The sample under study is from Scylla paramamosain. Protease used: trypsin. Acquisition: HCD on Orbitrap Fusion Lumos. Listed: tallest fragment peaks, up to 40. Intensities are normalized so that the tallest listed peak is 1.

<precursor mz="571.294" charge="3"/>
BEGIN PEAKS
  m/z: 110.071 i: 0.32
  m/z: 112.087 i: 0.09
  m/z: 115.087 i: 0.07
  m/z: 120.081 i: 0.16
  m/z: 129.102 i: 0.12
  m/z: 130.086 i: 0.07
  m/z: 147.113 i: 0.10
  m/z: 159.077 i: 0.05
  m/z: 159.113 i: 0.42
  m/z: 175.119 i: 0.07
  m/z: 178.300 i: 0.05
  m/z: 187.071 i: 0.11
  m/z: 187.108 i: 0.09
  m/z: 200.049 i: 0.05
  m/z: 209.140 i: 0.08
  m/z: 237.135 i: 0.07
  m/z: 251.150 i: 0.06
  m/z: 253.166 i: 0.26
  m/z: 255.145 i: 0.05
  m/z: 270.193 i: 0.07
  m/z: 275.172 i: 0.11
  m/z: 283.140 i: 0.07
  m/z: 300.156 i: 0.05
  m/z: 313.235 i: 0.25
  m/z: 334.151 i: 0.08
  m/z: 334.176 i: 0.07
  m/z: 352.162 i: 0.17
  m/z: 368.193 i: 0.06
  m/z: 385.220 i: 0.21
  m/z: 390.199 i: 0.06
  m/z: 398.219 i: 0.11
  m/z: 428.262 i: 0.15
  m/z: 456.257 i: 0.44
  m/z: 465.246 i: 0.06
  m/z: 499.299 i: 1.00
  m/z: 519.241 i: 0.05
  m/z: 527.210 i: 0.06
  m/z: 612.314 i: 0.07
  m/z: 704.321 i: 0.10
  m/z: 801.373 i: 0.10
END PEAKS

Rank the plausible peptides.
SVFIHVDIPGQEDGAK [99%]

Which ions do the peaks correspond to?
* 110.071 = immonium H
* 120.081 = immonium F
* 129.102 = y1-H2O
* 130.086 = y1-NH3
* 147.113 = y1
* 159.113 = a2
* 187.108 = b2
* 275.172 = y3
* 283.140 = PGQ internal
* 334.176 = b3
* 352.162 = HVD internal
* 390.199 = y4
* 398.219 = FIH internal
* 456.257 = b8^2+
* 465.246 = IHVD internal
* 519.241 = y5
* 527.210 = PGQED internal
* 704.321 = y7
* 801.373 = y8

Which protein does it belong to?
N-myc downstream regulated (O3P69_004730, A0AAW0UAY8), residues 60 to 75.